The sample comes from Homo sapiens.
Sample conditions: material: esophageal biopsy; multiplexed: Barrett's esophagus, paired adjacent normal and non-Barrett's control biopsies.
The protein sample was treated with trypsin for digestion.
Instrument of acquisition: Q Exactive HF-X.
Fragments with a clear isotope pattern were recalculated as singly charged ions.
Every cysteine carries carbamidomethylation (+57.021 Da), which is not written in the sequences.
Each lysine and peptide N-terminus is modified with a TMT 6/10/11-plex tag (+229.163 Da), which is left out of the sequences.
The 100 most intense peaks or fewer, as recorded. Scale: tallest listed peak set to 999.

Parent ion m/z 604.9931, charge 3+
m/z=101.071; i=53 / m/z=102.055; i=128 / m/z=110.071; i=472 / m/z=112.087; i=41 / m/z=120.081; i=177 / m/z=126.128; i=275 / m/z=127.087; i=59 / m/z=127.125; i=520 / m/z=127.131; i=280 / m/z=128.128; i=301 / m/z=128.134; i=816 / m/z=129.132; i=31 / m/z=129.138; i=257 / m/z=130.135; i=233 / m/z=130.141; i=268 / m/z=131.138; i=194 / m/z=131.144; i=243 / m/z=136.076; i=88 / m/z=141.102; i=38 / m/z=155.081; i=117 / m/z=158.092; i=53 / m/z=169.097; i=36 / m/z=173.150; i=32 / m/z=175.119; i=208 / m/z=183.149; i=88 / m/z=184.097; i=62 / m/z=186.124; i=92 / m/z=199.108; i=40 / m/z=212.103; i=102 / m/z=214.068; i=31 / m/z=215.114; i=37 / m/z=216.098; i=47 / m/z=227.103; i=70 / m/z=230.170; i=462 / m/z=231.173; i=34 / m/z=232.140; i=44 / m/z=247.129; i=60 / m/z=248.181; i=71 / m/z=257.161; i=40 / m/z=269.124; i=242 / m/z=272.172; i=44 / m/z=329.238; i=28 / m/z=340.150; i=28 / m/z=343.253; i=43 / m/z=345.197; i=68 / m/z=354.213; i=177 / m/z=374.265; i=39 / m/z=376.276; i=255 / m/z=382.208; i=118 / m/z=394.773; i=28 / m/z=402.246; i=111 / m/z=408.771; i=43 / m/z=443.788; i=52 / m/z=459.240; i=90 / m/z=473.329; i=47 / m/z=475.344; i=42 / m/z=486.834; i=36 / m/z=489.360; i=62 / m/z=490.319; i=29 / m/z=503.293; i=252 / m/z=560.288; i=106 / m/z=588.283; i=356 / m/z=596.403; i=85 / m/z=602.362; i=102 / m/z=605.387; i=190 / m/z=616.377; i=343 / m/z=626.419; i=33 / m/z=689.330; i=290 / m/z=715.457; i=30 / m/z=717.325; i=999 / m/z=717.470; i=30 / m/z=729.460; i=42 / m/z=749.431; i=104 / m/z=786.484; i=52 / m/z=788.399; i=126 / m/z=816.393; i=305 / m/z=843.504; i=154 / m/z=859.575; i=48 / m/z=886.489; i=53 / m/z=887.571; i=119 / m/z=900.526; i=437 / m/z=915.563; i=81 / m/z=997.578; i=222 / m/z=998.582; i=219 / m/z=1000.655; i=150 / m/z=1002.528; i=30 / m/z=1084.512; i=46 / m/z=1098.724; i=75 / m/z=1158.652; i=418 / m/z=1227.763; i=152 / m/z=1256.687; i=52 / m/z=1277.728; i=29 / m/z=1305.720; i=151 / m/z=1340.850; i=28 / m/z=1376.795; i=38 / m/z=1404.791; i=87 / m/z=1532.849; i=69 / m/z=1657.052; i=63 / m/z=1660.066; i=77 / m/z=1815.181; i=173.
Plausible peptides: {"DNEEVPGGGIITGIGR": "secure"}
Modifications: only the fixed ones
Calculated monoisotopic mass: 1811.9580 Da
Precursor error: -0.3 ppm
Explained intensity: 64%
Protein: Methylcrotonoyl-CoA carboxylase beta chain, mitochondrial (MCCC2, Q9HCC0)
Protein positions: 110-125
Protein's organism: Homo sapiens
Specificity: one end was not made by the enzyme
Order not fixed by the main ion series: G13-I14
What each peak is: 175.119 y1 +R, 232.140 y2 +G, 402.246 y4 +GI, 503.293 y5 +T, 616.377 y6 +I, 729.460 y7 +I, 786.484 y8 +G, 843.504 y9 +G, 900.526 y10 +G, 997.578 y11 +P, 345.197 b1 +D, 459.240 b2 +N, 588.283 b3 +E, 717.325 b4 +E, 816.393 b5 +V, 1084.512 b9, 158.092 y1-NH3, 215.114 y2-NH3, 560.288 a3, 689.330 a4, 788.399 a5, 212.103 int PGG, 269.124 int PGGG, 382.208 int PGGGI, 102.055 imm E, 112.087 imm R-NH3, 230.170 tag ion, 126.128 reporter, 127.125 reporter, 127.131 reporter, 128.128 reporter, 128.134 reporter, 129.132 reporter, 129.138 reporter, 130.135 reporter, 130.141 reporter, 131.138 reporter, 131.144 reporter, 231.173 tag ion M+1, 998.582 y11 M+1